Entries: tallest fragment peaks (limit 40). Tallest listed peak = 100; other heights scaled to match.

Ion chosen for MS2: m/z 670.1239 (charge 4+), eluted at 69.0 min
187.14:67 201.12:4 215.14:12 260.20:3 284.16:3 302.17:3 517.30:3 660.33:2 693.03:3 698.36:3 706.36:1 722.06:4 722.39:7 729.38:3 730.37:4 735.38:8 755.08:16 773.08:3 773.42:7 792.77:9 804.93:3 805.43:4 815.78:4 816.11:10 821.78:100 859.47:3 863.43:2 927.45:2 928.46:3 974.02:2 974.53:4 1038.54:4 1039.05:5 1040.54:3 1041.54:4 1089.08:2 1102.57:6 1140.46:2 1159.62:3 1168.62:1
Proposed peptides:
1. TISLVIRGTQGAEEVLRAHEEQLK (very likely, 90%)
Modified residues: none
Chemical formula: C115H197N35O38
Matched intensity: 73%
Bond coverage: 8 of 23
Protein match: Plectin (PLEC, Q15149)
Position in protein: 1227-1250
Precursor neutral mass: 2676.466 Da
Residues whose order the peaks leave open: I6-Q10, G11-E20, E21-Q22, L23-K24
Peak annotations:
187.14 67 a2
201.12 4 int(IS)
215.14 12 b2
260.20 3 y2
284.16 3 b3-18
302.17 3 b3
517.30 3 y4
660.33 2 none
693.03 3 none
698.36 3 none
706.36 1 none
722.06 4 y19^3
722.39 7 y19^3 13C
729.38 3 none
730.37 4 none
735.38 8 none
755.08 16 y20^3
773.08 3 none
773.42 7 none
792.77 9 y21^3
804.93 3 y14^2
805.43 4 y14^2 13C
815.78 4 none
816.11 10 none
821.78 100 y22^3
859.47 3 y23^3
863.43 2 none
927.45 2 none
928.46 3 none
974.02 2 none
974.53 4 none
1038.54 4 none
1039.05 5 none
1040.54 3 none
1041.54 4 none
1089.08 2 none
1102.57 6 none
1140.46 2 none
1159.62 3 none
1168.62 1 none

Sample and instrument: Origin (species): Homo sapiens. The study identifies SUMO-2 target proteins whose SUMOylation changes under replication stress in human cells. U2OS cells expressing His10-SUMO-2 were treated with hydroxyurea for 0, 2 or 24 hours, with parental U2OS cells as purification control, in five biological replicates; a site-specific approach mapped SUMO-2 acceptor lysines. Protein cleavage by trypsin. Fragmentation used: HCD.